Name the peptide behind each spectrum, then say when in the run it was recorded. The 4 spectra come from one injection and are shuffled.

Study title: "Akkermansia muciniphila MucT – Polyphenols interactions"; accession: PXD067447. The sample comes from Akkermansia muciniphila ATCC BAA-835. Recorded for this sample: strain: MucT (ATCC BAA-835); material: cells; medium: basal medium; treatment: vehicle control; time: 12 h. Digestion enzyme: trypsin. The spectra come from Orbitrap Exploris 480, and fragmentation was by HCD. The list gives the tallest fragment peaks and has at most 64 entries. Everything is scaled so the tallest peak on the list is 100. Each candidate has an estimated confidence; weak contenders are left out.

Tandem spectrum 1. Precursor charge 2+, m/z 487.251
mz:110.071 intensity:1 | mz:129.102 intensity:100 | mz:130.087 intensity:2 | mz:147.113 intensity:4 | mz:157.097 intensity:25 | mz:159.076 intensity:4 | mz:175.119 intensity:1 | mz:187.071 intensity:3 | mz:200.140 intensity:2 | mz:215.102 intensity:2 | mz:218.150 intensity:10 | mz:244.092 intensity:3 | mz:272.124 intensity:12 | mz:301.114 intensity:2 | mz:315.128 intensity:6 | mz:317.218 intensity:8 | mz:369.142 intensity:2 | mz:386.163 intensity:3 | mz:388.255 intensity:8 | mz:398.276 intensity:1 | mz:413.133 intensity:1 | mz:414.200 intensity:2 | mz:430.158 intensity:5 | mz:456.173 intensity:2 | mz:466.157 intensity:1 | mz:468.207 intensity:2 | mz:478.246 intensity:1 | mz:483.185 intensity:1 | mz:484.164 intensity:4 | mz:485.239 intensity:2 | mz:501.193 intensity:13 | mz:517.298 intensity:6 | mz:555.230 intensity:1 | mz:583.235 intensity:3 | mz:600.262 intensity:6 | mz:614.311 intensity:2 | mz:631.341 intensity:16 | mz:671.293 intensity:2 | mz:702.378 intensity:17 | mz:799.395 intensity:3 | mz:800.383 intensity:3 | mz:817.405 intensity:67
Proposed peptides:
  GVDANEAVAK | 99%
Fragment assignments:
mz:110.071 intensity:1 id:? | mz:129.102 intensity:100 id:a2 | mz:130.087 intensity:2 id:y1-17 | mz:147.113 intensity:4 id:y1 | mz:157.097 intensity:25 id:b2 | mz:159.076 intensity:4 id:internal DA-28 | mz:175.119 intensity:1 id:? | mz:187.071 intensity:3 id:internal DA | mz:200.140 intensity:2 id:y2-18 | mz:215.102 intensity:2 id:internal VD | mz:218.150 intensity:10 id:y2 | mz:244.092 intensity:3 id:internal NE | mz:272.124 intensity:12 id:b3 | mz:301.114 intensity:2 id:internal DAN | mz:315.128 intensity:6 id:internal ANE | mz:317.218 intensity:8 id:y3 | mz:369.142 intensity:2 id:? | mz:386.163 intensity:3 id:? | mz:388.255 intensity:8 id:y4 | mz:398.276 intensity:1 id:? | mz:413.133 intensity:1 id:? | mz:414.200 intensity:2 id:internal NEAV | mz:430.158 intensity:5 id:internal DANE | mz:456.173 intensity:2 id:? | mz:466.157 intensity:1 id:? | mz:468.207 intensity:2 id:? | mz:478.246 intensity:1 id:precursor-18^2+ | mz:483.185 intensity:1 id:? | mz:484.164 intensity:4 id:? | mz:485.239 intensity:2 id:? | mz:501.193 intensity:13 id:? | mz:517.298 intensity:6 id:y5 | mz:555.230 intensity:1 id:? | mz:583.235 intensity:3 id:? | mz:600.262 intensity:6 id:? | mz:614.311 intensity:2 id:y6-17 | mz:631.341 intensity:16 id:y6 | mz:671.293 intensity:2 id:? | mz:702.378 intensity:17 id:y7 | mz:799.395 intensity:3 id:y8-18 | mz:800.383 intensity:3 id:y8-17 | mz:817.405 intensity:67 id:y8
Recorded at 9.0 min

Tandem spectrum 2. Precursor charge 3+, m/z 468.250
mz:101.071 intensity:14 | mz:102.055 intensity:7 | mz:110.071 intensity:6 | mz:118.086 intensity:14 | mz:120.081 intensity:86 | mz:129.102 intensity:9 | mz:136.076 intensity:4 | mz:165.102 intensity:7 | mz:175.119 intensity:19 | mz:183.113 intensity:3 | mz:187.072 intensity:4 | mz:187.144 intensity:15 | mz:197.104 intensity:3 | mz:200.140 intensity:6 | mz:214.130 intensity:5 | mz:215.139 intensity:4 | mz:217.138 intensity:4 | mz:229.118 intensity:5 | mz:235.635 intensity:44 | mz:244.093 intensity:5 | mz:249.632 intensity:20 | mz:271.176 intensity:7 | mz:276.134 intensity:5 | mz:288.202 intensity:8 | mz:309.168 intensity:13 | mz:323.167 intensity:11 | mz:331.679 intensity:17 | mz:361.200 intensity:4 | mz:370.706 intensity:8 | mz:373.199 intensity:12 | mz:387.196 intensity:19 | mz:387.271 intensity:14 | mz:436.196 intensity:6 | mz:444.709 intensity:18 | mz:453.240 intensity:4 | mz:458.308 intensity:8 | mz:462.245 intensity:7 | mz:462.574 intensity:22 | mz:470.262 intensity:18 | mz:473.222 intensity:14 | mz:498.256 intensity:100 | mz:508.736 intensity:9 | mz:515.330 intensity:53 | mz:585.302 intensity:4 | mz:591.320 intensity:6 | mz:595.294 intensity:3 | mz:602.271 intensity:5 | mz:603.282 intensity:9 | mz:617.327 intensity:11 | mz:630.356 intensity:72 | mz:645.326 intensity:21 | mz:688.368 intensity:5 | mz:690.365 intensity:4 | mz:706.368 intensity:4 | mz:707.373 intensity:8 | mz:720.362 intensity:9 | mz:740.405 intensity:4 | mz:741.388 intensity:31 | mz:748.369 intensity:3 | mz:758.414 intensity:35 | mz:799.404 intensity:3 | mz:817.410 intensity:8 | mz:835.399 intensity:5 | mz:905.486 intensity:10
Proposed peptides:
  GRFHFQDGAVLR | 99%
Fragment assignments:
mz:101.071 intensity:14 id:imm Q | mz:102.055 intensity:7 id:? | mz:110.071 intensity:6 id:imm H | mz:118.086 intensity:14 id:? | mz:120.081 intensity:86 id:imm F | mz:129.102 intensity:9 id:? | mz:136.076 intensity:4 id:? | mz:165.102 intensity:7 id:? | mz:175.119 intensity:19 id:y1 | mz:183.113 intensity:3 id:? | mz:187.072 intensity:4 id:? | mz:187.144 intensity:15 id:? | mz:197.104 intensity:3 id:b2-17 | mz:200.140 intensity:6 id:? | mz:214.130 intensity:5 id:b2 | mz:215.139 intensity:4 id:? | mz:217.138 intensity:4 id:? | mz:229.118 intensity:5 id:? | mz:235.635 intensity:44 id:? | mz:244.093 intensity:5 id:internal QD | mz:249.632 intensity:20 id:b4^2+ | mz:271.176 intensity:7 id:y2-17 | mz:276.134 intensity:5 id:internal FQ | mz:288.202 intensity:8 id:y2 | mz:309.168 intensity:13 id:? | mz:323.167 intensity:11 id:b5^2+ | mz:331.679 intensity:17 id:? | mz:361.200 intensity:4 id:b3 | mz:370.706 intensity:8 id:y7-18^2+ | mz:373.199 intensity:12 id:? | mz:387.196 intensity:19 id:b6^2+ | mz:387.271 intensity:14 id:y3 | mz:436.196 intensity:6 id:b7-17^2+ | mz:444.709 intensity:18 id:b7^2+ | mz:453.240 intensity:4 id:? | mz:458.308 intensity:8 id:y4 | mz:462.245 intensity:7 id:precursor-18^3+ | mz:462.574 intensity:22 id:precursor-17^3+ | mz:470.262 intensity:18 id:a4 | mz:473.222 intensity:14 id:b8^2+ | mz:498.256 intensity:100 id:b4 | mz:508.736 intensity:9 id:b9^2+ | mz:515.330 intensity:53 id:y5 | mz:585.302 intensity:4 id:? | mz:591.320 intensity:6 id:? | mz:595.294 intensity:3 id:? | mz:602.271 intensity:5 id:? | mz:603.282 intensity:9 id:? | mz:617.327 intensity:11 id:a5 | mz:630.356 intensity:72 id:y6 | mz:645.326 intensity:21 id:b5 | mz:688.368 intensity:5 id:? | mz:690.365 intensity:4 id:? | mz:706.368 intensity:4 id:? | mz:707.373 intensity:8 id:? | mz:720.362 intensity:9 id:? | mz:740.405 intensity:4 id:y7-18 | mz:741.388 intensity:31 id:y7-17 | mz:748.369 intensity:3 id:? | mz:758.414 intensity:35 id:y7 | mz:799.404 intensity:3 id:? | mz:817.410 intensity:8 id:? | mz:835.399 intensity:5 id:? | mz:905.486 intensity:10 id:y8
Recorded at 20.4 min

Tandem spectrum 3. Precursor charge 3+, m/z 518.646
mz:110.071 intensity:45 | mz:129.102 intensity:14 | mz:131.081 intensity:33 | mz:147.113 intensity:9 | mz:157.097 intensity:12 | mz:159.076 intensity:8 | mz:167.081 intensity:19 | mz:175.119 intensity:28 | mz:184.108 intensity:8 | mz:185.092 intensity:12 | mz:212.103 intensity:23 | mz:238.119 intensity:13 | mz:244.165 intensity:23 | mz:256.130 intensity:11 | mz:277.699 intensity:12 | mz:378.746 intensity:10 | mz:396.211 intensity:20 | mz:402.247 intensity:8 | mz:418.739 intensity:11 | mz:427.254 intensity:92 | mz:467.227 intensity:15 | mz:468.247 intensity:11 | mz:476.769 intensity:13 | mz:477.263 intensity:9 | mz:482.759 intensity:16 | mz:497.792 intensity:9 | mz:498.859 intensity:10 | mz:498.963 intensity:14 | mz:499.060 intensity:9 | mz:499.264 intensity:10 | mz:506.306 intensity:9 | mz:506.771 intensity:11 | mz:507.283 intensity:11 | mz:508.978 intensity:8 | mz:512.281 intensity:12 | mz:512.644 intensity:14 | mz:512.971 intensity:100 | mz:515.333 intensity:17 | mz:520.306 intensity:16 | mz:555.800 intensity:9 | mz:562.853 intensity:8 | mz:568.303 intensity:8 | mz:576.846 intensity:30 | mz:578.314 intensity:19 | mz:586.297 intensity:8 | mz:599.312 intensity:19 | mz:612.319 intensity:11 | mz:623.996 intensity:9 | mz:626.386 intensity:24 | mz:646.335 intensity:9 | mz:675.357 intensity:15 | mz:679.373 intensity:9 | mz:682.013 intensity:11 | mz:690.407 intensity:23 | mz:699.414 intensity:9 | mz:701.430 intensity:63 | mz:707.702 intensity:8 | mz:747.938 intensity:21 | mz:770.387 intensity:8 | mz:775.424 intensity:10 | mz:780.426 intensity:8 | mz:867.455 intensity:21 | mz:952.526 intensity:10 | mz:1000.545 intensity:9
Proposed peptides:
  RLRKPSDSVIVQR | 99%
Fragment assignments:
mz:110.071 intensity:45 id:? | mz:129.102 intensity:14 id:? | mz:131.081 intensity:33 id:? | mz:147.113 intensity:9 id:? | mz:157.097 intensity:12 id:internal PS-28 | mz:159.076 intensity:8 id:? | mz:167.081 intensity:19 id:internal PS-18 | mz:175.119 intensity:28 id:y1 | mz:184.108 intensity:8 id:? | mz:185.092 intensity:12 id:internal PS | mz:212.103 intensity:23 id:? | mz:238.119 intensity:13 id:? | mz:244.165 intensity:23 id:? | mz:256.130 intensity:11 id:? | mz:277.699 intensity:12 id:b4^2+ | mz:378.746 intensity:10 id:? | mz:396.211 intensity:20 id:? | mz:402.247 intensity:8 id:y3 | mz:418.739 intensity:11 id:b7-17^2+ | mz:427.254 intensity:92 id:b7^2+ | mz:467.227 intensity:15 id:? | mz:468.247 intensity:11 id:? | mz:476.769 intensity:13 id:? | mz:477.263 intensity:9 id:? | mz:482.759 intensity:16 id:? | mz:497.792 intensity:9 id:? | mz:498.859 intensity:10 id:? | mz:498.963 intensity:14 id:? | mz:499.060 intensity:9 id:? | mz:499.264 intensity:10 id:? | mz:506.306 intensity:9 id:? | mz:506.771 intensity:11 id:? | mz:507.283 intensity:11 id:? | mz:508.978 intensity:8 id:? | mz:512.281 intensity:12 id:? | mz:512.644 intensity:14 id:precursor-18^3+ | mz:512.971 intensity:100 id:precursor-17^3+ | mz:515.333 intensity:17 id:y4 | mz:520.306 intensity:16 id:b9^2+ | mz:555.800 intensity:9 id:? | mz:562.853 intensity:8 id:? | mz:568.303 intensity:8 id:? | mz:576.846 intensity:30 id:b10^2+ | mz:578.314 intensity:19 id:? | mz:586.297 intensity:8 id:? | mz:599.312 intensity:19 id:? | mz:612.319 intensity:11 id:? | mz:623.996 intensity:9 id:? | mz:626.386 intensity:24 id:b11^2+ | mz:646.335 intensity:9 id:? | mz:675.357 intensity:15 id:? | mz:679.373 intensity:9 id:? | mz:682.013 intensity:11 id:? | mz:690.407 intensity:23 id:b12^2+ | mz:699.414 intensity:9 id:y12^2+ | mz:701.430 intensity:63 id:y6 | mz:707.702 intensity:8 id:? | mz:747.938 intensity:21 id:? | mz:770.387 intensity:8 id:? | mz:775.424 intensity:10 id:? | mz:780.426 intensity:8 id:? | mz:867.455 intensity:21 id:? | mz:952.526 intensity:10 id:? | mz:1000.545 intensity:9 id:y9
Recorded at 10.1 min

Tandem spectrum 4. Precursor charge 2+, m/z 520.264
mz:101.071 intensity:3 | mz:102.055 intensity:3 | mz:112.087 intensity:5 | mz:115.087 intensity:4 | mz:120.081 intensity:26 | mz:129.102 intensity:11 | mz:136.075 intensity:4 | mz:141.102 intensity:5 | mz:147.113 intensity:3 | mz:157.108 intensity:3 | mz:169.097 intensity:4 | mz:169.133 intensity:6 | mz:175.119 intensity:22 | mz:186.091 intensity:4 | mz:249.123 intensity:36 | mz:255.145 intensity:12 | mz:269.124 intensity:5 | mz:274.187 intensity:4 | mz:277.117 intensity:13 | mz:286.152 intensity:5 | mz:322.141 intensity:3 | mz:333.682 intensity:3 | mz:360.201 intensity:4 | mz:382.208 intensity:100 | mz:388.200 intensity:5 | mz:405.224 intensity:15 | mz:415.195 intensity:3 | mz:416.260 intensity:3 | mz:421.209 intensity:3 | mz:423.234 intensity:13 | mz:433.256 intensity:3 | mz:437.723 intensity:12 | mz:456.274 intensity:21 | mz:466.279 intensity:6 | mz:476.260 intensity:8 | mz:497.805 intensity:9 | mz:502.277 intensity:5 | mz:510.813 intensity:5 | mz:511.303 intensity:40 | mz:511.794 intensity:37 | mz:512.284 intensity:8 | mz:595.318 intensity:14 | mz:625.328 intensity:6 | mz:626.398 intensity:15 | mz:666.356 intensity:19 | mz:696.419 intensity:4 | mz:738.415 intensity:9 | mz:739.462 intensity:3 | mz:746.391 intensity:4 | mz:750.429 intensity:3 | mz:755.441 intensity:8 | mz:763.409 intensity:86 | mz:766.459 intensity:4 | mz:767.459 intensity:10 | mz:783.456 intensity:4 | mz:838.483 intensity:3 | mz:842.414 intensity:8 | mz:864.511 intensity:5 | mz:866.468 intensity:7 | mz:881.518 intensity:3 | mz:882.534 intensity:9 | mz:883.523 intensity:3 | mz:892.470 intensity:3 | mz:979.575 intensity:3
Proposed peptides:
  FEPAEKYR | 99%
Fragment assignments:
mz:101.071 intensity:3 id:? | mz:102.055 intensity:3 id:imm E | mz:112.087 intensity:5 id:imm R-17 | mz:115.087 intensity:4 id:? | mz:120.081 intensity:26 id:imm F | mz:129.102 intensity:11 id:? | mz:136.075 intensity:4 id:imm Y | mz:141.102 intensity:5 id:internal PA-28 | mz:147.113 intensity:3 id:? | mz:157.108 intensity:3 id:y1-18 | mz:169.097 intensity:4 id:internal PA | mz:169.133 intensity:6 id:? | mz:175.119 intensity:22 id:y1 | mz:186.091 intensity:4 id:? | mz:249.123 intensity:36 id:a2 | mz:255.145 intensity:12 id:? | mz:269.124 intensity:5 id:? | mz:274.187 intensity:4 id:? | mz:277.117 intensity:13 id:b2 | mz:286.152 intensity:5 id:? | mz:322.141 intensity:3 id:? | mz:333.682 intensity:3 id:y5^2+ | mz:360.201 intensity:4 id:? | mz:382.208 intensity:100 id:y6^2+ | mz:388.200 intensity:5 id:? | mz:405.224 intensity:15 id:? | mz:415.195 intensity:3 id:? | mz:416.260 intensity:3 id:? | mz:421.209 intensity:3 id:internal EKY | mz:423.234 intensity:13 id:? | mz:433.256 intensity:3 id:? | mz:437.723 intensity:12 id:y7-18^2+ | mz:456.274 intensity:21 id:? | mz:466.279 intensity:6 id:y3 | mz:476.260 intensity:8 id:? | mz:497.805 intensity:9 id:? | mz:502.277 intensity:5 id:? | mz:510.813 intensity:5 id:? | mz:511.303 intensity:40 id:? | mz:511.794 intensity:37 id:? | mz:512.284 intensity:8 id:? | mz:595.318 intensity:14 id:y4 | mz:625.328 intensity:6 id:? | mz:626.398 intensity:15 id:? | mz:666.356 intensity:19 id:y5 | mz:696.419 intensity:4 id:? | mz:738.415 intensity:9 id:? | mz:739.462 intensity:3 id:? | mz:746.391 intensity:4 id:? | mz:750.429 intensity:3 id:? | mz:755.441 intensity:8 id:? | mz:763.409 intensity:86 id:y6 | mz:766.459 intensity:4 id:? | mz:767.459 intensity:10 id:? | mz:783.456 intensity:4 id:? | mz:838.483 intensity:3 id:? | mz:842.414 intensity:8 id:? | mz:864.511 intensity:5 id:? | mz:866.468 intensity:7 id:? | mz:881.518 intensity:3 id:? | mz:882.534 intensity:9 id:? | mz:883.523 intensity:3 id:? | mz:892.470 intensity:3 id:? | mz:979.575 intensity:3 id:?
Recorded at 11.2 min